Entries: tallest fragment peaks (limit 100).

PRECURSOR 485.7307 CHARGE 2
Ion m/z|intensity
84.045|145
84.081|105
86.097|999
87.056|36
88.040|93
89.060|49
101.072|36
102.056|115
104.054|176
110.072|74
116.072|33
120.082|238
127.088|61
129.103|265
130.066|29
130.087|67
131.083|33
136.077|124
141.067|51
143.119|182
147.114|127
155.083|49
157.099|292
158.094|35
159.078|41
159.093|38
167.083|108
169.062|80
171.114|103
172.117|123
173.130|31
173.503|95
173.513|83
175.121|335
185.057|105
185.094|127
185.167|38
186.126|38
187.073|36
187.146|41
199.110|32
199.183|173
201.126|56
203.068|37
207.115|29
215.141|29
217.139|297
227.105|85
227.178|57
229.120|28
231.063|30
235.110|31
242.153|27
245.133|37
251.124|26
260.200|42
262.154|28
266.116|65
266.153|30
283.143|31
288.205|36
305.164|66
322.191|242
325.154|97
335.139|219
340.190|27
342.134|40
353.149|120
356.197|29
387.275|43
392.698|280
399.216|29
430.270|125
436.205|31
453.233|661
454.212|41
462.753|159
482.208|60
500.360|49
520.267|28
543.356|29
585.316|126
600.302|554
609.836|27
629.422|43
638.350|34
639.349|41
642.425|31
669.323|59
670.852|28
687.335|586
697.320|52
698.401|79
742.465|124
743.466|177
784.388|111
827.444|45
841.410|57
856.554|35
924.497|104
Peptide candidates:
- EGPSFMFR: 0.99
Modified residues: none
Matched intensity: 38%
Bonds covered: 7 of 7
Protein: Mitochondrial dicarboxylate transporter (DIC1, Q06143)
Order taken from the database: none
Marked peaks: 84.045 is Imm-E-H2O | 102.056 is a1 | 104.054 is Imm-M | 120.082 is Imm-F | 158.094 is y1-NH3 | 159.078 is a2 | 169.062 is b2-H2O | 175.121 is y1 | 187.073 is b2 | 266.116 is b3-H2O | 305.164 is y2-NH3 | 322.191 is y2 | 353.149 is b4-H2O | 392.698 is y6(2+) | 436.205 is y3-NH3 | 453.233 is y3 | 600.302 is y4 | 669.323 is y5-H2O | 687.335 is y5 | 784.388 is y6 | 841.410 is y7

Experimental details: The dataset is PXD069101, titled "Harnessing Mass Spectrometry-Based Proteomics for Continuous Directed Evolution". The sample analysed here came from Saccharomyces cerevisiae. Conditions of this sample: method: nano C18 LC, Orbitrap Fusion DDA, label-free. The proteins had been digested by trypsin. Fragmentation technique: HCD.